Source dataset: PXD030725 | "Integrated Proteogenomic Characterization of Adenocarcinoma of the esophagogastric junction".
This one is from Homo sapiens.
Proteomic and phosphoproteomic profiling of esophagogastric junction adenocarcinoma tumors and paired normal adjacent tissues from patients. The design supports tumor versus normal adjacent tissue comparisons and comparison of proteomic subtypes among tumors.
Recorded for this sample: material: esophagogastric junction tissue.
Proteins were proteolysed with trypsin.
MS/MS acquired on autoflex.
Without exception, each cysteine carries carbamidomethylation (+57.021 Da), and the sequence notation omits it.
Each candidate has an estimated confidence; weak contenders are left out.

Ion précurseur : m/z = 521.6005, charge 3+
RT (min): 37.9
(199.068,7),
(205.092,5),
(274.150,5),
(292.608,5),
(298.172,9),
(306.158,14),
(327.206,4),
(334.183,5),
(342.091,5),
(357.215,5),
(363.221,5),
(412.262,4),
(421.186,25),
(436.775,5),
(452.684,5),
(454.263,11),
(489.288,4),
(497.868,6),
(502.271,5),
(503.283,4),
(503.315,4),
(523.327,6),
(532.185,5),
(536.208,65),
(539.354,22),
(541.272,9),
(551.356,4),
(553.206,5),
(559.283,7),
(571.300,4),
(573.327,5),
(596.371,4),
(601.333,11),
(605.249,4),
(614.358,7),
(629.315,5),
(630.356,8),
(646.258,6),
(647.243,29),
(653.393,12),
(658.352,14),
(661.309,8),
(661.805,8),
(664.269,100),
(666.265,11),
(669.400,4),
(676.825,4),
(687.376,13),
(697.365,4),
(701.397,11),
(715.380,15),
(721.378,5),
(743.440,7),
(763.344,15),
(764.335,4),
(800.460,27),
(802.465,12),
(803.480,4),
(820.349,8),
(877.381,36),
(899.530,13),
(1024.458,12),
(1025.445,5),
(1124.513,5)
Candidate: IKPTVFGGVQDDMR
Estimated confidence: 0.99
Theoretical neutral mass: 1561.7923 Da
Mass error: -8.0 ppm
Matched intensity: 60%
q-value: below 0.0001
Specificity: one end was not made by the enzyme
Fragment assignments: y2 +MR = 306.158; y3 +D = 421.186; y4 +D = 536.208; y5 +Q = 664.269; y6 +V = 763.344; y7 +G = 820.349; y8 +G = 877.381; y9 +F = 1024.458; y12 2+ +PTV = 661.309; b5 = 539.354; b7 +FG = 743.440; b8 +G = 800.460; b9 +V = 899.530; b12 2+ +QDD = 629.315; y5-H2O = 646.258; y5-NH3 = 647.243; b6-NH3 = 669.400; b7-H2O 2+ = 363.221; int. PTV = 298.172; int. PTVFGG = 559.283; y12 2+ 13C = 661.805